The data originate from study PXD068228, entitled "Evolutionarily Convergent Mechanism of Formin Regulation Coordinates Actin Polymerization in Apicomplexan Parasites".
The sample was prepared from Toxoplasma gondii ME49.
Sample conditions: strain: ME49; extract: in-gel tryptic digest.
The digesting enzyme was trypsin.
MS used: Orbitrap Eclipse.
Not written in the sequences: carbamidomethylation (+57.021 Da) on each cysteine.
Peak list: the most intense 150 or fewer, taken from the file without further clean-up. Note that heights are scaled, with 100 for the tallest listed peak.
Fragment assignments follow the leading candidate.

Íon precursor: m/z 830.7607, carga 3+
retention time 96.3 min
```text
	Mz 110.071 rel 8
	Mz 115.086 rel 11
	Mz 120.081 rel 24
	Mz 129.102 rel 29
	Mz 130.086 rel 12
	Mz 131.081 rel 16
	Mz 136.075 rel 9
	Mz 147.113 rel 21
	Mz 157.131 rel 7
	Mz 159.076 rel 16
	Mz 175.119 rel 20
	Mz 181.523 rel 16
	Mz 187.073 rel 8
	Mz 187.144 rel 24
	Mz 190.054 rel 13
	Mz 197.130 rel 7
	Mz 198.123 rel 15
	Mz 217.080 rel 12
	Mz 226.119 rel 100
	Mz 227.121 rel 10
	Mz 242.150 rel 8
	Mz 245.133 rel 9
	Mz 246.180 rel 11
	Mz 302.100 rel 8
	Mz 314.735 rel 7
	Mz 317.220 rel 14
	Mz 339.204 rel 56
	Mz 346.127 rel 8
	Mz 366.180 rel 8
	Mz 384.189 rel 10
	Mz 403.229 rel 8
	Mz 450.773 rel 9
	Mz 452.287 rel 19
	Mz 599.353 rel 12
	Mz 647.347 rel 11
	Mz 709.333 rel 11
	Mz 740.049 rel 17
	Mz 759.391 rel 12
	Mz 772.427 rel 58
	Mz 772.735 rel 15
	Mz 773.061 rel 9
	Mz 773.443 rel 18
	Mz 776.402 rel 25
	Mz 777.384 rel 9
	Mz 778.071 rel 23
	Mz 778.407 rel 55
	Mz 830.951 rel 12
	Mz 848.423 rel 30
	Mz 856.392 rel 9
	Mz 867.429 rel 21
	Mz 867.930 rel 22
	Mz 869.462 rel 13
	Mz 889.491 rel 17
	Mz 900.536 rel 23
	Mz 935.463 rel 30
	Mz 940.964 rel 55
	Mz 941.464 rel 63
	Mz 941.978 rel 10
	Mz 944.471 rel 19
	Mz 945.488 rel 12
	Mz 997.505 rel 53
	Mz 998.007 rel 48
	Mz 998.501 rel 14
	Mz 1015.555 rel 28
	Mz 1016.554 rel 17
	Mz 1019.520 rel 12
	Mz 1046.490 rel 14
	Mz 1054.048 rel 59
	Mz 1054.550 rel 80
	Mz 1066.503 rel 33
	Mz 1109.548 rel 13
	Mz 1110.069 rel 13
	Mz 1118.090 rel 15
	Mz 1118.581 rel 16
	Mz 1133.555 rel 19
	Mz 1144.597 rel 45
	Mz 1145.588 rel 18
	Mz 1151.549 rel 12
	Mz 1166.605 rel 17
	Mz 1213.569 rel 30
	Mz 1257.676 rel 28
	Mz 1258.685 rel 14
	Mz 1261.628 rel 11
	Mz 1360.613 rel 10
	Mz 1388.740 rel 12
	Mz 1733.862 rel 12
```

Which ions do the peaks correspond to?
147.113  y1 +K
246.180  y2 +V
317.220  y3 +A
772.427  y7
900.536  y8 +K
450.773  y8^2
1015.555  y9 +D
1144.597  y10 +E
1257.676  y11 +L
1388.740  y12 +M
759.391  y13^2 +E
1733.862  y15 +SE
867.429  y15^2
940.964  y16^2 +F
997.505  y17^2 +L
1054.048  y18^2 +L
1118.090  y19^2 +Q
1166.605  y20^2 +P
778.071  y20^3
159.076  b2 +SA
384.189  b4 +PQ
129.102  y1-H2O
130.086  y1-NH3
1109.548  y19-NH3^2
366.180  b4-H2O
131.081  a2
198.123  PQ-CO internal
226.119  PQ internal
242.150  QL internal
245.133  ML internal
339.204  PQL internal
346.127  SEE internal
452.287  PQLL internal
120.081  Imm-F
227.121  PQ internal iso1
778.407  y20^3 iso1
867.930  y15^2 iso1
941.464  y16^2 iso1
998.007  y17^2 iso1
998.501  y17^2 iso2
1016.554  y9 iso1
1054.550  y18^2 iso1
1258.685  y11 iso1

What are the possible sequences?
SAPQLLFSEEMLEDKPNPFAVK
Confidence: 99%